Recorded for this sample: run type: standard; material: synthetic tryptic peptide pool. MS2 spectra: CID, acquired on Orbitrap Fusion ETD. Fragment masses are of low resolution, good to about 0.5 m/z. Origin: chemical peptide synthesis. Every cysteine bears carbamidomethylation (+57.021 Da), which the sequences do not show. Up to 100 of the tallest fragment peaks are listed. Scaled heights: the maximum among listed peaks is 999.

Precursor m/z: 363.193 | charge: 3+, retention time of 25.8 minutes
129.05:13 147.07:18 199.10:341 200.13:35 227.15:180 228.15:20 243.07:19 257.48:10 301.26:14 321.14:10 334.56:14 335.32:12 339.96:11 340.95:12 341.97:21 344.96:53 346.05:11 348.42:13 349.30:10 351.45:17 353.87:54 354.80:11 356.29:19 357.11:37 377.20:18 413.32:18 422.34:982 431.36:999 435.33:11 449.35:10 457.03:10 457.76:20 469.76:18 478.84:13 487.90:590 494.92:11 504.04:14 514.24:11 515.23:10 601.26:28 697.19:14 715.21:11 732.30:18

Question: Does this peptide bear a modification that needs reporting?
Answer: No, none to report.

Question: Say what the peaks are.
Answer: y5 = 601.26, y7++ +EM = 431.36, y8++ +I = 487.90, b2 +II = 227.15, a2 = 199.10, precursor-H2O+++ = 357.11

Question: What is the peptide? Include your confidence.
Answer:
  IIEMSHMVK, 99%

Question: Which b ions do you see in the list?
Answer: b2.

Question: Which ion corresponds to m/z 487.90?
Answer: m/z 487.90 is labelled y8++, which refers to the last 8 residues (IEMSHMVK), charge 2+.

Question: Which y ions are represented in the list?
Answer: y5, y7 and y8.

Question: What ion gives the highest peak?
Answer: The ion y7++ accounts for m/z 431.36: the last 7 residues (EMSHMVK), charge 2+.